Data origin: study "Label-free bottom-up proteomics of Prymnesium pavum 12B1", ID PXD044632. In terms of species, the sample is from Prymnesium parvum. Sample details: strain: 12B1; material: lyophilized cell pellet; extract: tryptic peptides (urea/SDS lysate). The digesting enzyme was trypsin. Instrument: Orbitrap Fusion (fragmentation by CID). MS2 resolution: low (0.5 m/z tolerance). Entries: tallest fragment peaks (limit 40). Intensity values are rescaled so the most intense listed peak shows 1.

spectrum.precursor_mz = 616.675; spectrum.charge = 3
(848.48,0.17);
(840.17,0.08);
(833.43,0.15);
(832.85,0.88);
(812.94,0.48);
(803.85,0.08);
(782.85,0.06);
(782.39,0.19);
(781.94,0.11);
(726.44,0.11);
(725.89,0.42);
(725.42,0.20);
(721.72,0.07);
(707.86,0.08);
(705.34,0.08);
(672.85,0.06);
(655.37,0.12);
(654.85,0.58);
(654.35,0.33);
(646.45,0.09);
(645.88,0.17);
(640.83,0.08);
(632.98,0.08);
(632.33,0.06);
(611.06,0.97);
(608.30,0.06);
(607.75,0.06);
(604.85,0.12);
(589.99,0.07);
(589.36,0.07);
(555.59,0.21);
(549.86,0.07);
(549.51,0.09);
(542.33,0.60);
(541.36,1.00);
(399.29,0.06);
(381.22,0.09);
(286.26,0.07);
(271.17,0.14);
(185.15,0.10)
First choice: ALTLGEELEHLTPVVAR 0.90
PTMs: none
Calculated mass: 1847.0153 Da
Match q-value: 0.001
Species: Prymnesium parvum
Residues whose order the peaks leave open: A1-L2, G5-E6, E7-T12, P13-R17
Annotation: b2 = 185.15; y5++ = 271.17; b3 = 286.26; b4-H2O = 381.22; b4 = 399.29; y5 = 541.36; y15+++ = 555.59; precursor-H2O+++ = 611.06; y11++ = 632.33; b12++ = 654.35; y13++ = 725.42; y14++ = 782.39; y15++ = 832.85